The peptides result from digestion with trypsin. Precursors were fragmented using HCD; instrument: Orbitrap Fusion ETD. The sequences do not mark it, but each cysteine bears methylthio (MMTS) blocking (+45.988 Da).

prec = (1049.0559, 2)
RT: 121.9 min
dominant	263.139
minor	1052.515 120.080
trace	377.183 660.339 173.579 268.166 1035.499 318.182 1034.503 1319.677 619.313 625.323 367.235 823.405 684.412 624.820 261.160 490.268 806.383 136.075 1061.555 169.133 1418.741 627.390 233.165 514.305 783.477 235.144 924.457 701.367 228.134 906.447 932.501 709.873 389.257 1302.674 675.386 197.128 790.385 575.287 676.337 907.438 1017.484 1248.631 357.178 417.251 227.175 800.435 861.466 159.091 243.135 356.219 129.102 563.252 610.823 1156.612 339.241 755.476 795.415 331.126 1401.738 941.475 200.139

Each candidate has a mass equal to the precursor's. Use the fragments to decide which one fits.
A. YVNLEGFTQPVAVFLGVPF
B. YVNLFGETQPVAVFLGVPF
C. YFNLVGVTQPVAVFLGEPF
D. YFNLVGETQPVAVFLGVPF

Choice A (YVNLEGFTQPVAVFLGVPF). Count the b and y ions that match: 11 for A, 9 for B, 1 for C and 7 for D.

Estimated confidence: 0.99
Matched peaks:
b2 263.139
b3 377.183
b4 490.268
b5 619.313
b6 676.337
b7 823.405
b8 924.457
b9 1052.515
b11 1248.631
b12 1319.677
b13 1418.741
b7-NH3 806.383
b8-H2O 906.447
b8-NH3 907.438
b9-H2O 1034.503
b9-NH3 1035.499
b13-NH3 1401.738
a2 235.144
a7 795.415
int(PV-CO) 169.133
int(PV) 197.128
int(NL-CO) 200.139
int(NL) 228.134
int(FL-CO) 233.165
int(LE) 243.135
int(FL) 261.160
int(PVA) 268.166
int(AVF) 318.182
int(NLE) 357.178
int(PVAV) 367.235
int(VAVF) 417.251
int(PVAVF) 514.305
int(PVAVFL) 627.390
imm. F 120.080
imm. Y 136.075